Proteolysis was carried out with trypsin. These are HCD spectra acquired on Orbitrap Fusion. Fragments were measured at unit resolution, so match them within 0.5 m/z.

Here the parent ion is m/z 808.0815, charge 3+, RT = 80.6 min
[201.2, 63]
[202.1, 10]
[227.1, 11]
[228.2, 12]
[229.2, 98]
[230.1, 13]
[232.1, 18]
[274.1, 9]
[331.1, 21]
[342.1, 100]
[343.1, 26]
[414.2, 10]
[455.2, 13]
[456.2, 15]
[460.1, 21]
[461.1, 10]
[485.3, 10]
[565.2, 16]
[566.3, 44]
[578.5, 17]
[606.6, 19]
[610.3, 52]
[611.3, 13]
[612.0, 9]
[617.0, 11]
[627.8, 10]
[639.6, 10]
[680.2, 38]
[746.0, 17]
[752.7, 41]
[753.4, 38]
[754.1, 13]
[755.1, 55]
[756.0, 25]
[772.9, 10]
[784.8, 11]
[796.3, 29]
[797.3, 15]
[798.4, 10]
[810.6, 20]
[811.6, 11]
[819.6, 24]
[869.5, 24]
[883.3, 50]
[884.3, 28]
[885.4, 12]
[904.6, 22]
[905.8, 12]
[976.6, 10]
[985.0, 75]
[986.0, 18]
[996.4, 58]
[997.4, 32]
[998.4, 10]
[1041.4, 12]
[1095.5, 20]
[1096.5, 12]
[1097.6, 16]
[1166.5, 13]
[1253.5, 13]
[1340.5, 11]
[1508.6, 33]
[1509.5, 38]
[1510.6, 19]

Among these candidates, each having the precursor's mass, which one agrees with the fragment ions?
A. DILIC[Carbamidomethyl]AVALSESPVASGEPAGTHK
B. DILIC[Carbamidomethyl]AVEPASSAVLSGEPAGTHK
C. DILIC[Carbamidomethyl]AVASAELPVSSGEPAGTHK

Best fit: B

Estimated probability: 99%
Fragment annotation:
201.2: a2
228.2: b4²⁺
229.2: b2
342.1: b3
455.2: b4
610.3: y6
611.3: y6 iso1
627.8: y13²⁺
746.0: y16-H2O²⁺
755.1: y16²⁺
796.3: y8
797.3: y8 iso1
819.6: y17²⁺
883.3: y9
884.3: y9 iso1
904.6: y19²⁺
996.4: y10
997.4: y10 iso1
1041.4: y21²⁺
1095.5: y11
1096.5: y11 iso1
1097.6: y22²⁺
1166.5: y12
1253.5: y13
1340.5: y14
1508.6: y16
1509.5: y16 iso1